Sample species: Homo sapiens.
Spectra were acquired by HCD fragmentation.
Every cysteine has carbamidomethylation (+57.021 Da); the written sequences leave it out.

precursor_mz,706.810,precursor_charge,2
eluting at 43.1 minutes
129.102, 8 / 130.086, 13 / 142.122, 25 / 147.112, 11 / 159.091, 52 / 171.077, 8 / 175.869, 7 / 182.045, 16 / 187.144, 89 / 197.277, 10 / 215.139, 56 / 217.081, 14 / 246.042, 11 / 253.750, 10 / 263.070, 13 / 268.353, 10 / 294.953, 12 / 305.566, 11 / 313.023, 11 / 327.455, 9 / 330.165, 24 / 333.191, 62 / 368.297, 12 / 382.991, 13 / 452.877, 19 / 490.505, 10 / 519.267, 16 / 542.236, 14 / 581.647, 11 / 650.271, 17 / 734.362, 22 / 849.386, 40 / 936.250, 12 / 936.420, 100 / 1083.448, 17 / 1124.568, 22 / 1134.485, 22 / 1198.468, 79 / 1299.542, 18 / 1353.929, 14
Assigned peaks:
- 147.112: y1
- 333.191: y2
- 519.267: y3
- 734.362: y5
- 849.386: y6
- 936.420: y7
- 1083.448: y8
- 542.236: y8 2+
- 1198.468: y9
- 1299.542: y10
- 650.271: y10 2+
- 215.139: b2
- 330.165: b3
- 129.102: y1-H2O
- 130.086: y1-NH3
- 1134.485: y9-CH4SO
- 187.144: a2
- 217.081: int TD
- 263.070: int DM(+15.99)
- 159.091: imm(W)
Top candidate: ITDM(+15.99)SDTNWWK
Reliability: almost certain, 99%
Lower-ranked matches: none
Mods: oxidation on M4; Calculated monoisotopic mass: 1411.6078 Da; Bond coverage: 9 of 10; Observed mass: 1411.605 Da